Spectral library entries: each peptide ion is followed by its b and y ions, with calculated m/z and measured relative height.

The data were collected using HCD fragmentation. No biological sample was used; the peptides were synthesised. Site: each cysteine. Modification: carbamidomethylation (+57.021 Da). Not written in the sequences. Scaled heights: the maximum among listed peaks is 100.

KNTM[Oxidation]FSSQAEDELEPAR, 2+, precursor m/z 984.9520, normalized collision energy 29
175.119	25	y1
243.145	15	b2
343.209	100	y3
344.193	11	b3
472.251	22	y4
491.228	7	b4
585.336	17	y5
638.297	10	b5
714.378	46	y6
725.329	6	b6
812.361	7	b7
829.405	23	y7
920.905	5	y16++
940.419	10	b8
958.448	25	y8
1011.456	7	b9
1029.485	34	y9
1140.499	11	b10
1157.543	18	y10
1244.575	33	y11
1255.526	11	b11
1331.607	37	y12
1478.676	15	y13

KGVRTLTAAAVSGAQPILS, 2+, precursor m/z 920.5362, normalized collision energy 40
186.124	2	b2
219.134	32	y2
285.192	4	b3
429.271	29	y4
441.293	10	b4
449.777	67	b9++
485.296	100	b10++
534.830	25	b11++
542.341	4	b5
557.329	8	y5
578.346	10	b12++
606.857	12	b13++
642.375	9	b14++
655.425	7	b6
706.404	4	b15++
756.473	6	b7
827.510	21	b8
898.547	39	b9
969.584	72	b10
1068.652	22	b11
1155.684	8	b12
1212.706	11	b13
1283.743	20	b14
1411.802	14	b15

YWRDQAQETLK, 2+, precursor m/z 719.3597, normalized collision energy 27
147.113	100	y1
260.197	60	y2
361.245	28	y3
539.241	14	b8++
589.765	67	b9++
621.278	27	b4
948.432	26	b7
1077.475	68	b8
1178.522	56	b9
1291.607	82	b10

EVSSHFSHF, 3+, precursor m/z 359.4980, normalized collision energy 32
166.086	92	y1
303.145	81	y2
337.656	100	y5++
381.172	47	y6++
390.177	57	y3
424.688	53	y7++
537.246	75	y4
674.305	30	y5

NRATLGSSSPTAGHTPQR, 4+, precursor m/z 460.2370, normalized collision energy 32
175.119	20	y1
222.122	5	b4++
251.143	4	y4++
271.151	8	b2
319.672	6	y5++
322.170	18	y9+++
342.188	7	b3
348.183	5	y6++
383.701	18	y7++
400.230	49	y3
434.225	35	y8++
443.236	65	b4
482.752	100	y9++
501.278	30	y4
523.266	3	y16+++
526.268	33	y10++
556.320	31	b5
569.784	14	y11++
613.342	34	b6
638.337	15	y5
641.810	15	y13++
695.358	32	y6
700.374	20	b7
766.395	26	y7
787.406	7	b8
867.443	18	y8
874.438	6	b9
964.496	15	y9

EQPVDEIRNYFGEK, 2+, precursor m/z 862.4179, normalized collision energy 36
147.113	44	y1
258.108	60	b2
276.155	7	y2
333.177	43	y3
355.161	5	b3
480.245	30	y4
578.293	4	y9++
635.807	4	y10++
685.341	7	y11++
724.844	6	b12++
733.867	100	y12++
757.352	14	y6
913.453	21	y7
1026.537	41	y8
1155.579	37	y9
1270.606	57	y10
1369.675	16	y11
1448.680	6	b12
1466.727	93	y12

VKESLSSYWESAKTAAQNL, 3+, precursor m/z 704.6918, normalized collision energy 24
132.102	87	y1
228.171	19	b2
246.145	100	y2
374.203	14	y3
445.241	9	y4
540.772	19	b9++
557.329	21	b5
605.293	23	b10++
617.325	14	y6
644.361	10	b6
731.393	20	b7
745.420	17	y7
816.457	17	y8
834.417	43	b15++
834.915	35	y15++
869.936	56	b16++
894.457	75	b8
903.489	33	y9
933.965	80	b17++
990.987	34	b18++
1032.532	12	y10
1080.536	28	b9
1209.579	20	b10
1367.648	10	b12

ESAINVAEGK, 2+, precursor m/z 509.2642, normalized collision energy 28
147.113	2	y1
204.134	19	y2
217.082	7	b2
288.119	8	b3
309.166	1	y6++
333.177	12	y3
365.708	7	y7++
401.227	2	y8++
404.214	44	y4
444.743	1	y9++
503.282	27	y5
617.325	100	y6
730.409	23	y7
801.446	24	y8
888.479	6	y9